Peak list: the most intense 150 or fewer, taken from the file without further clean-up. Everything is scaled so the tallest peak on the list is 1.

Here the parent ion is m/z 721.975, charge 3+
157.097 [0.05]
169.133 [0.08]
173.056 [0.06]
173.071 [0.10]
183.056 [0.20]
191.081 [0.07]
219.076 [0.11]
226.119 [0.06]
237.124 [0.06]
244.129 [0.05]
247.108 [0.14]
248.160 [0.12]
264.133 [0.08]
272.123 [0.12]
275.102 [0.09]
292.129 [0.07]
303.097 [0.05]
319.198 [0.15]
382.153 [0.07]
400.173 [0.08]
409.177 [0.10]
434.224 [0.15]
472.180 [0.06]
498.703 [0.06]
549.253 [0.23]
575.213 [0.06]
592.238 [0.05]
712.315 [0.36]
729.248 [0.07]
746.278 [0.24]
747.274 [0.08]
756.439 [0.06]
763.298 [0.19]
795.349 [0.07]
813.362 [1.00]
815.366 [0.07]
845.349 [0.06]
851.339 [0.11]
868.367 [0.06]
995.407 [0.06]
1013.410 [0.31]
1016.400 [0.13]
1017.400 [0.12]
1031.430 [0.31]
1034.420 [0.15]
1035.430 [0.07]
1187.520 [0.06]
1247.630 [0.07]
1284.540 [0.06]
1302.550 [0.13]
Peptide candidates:
1. QYANDNGVDGVW[Dioxidation]TYDDATK | very likely, 90%
Chemical formula: C92H130N24O37; Backbone bonds with an ion: 13 of 18; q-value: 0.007; Protein match: Immunoglobulin G-binding protein G (spg, P06654); Species: Streptococcus sp.
What each peak is: 813.36 -> y7 | 712.32 -> y6 | 1031.43 -> y8 | 746.28 -> b7-17 | 549.25 -> y5 | 763.30 -> b7 | 319.20 -> y3 | 434.22 -> y4 | 1034.42 -> b10 | 1016.40 -> b10-18 | 1302.55 -> y11 | 248.16 -> y2 | 272.12 -> internal GVD | 1017.40 -> b10-18 13C | 275.10 -> b2-17 | 264.13 -> a2 | 292.13 -> b2 | 795.35 -> y7-18 | 1035.43 -> b10 13C | 173.06 -> internal DG | 575.21 -> b5-17 | 845.35 -> b8-17 | 1187.52 -> y10 | 1284.54 -> y11-18 | 157.10 -> internal GV | 592.24 -> b5

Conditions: Source species: Mus musculus. Recorded for this sample: material: brain. Protein digestion was performed with trypsin. Measurements were performed with Q Exactive as the instrument.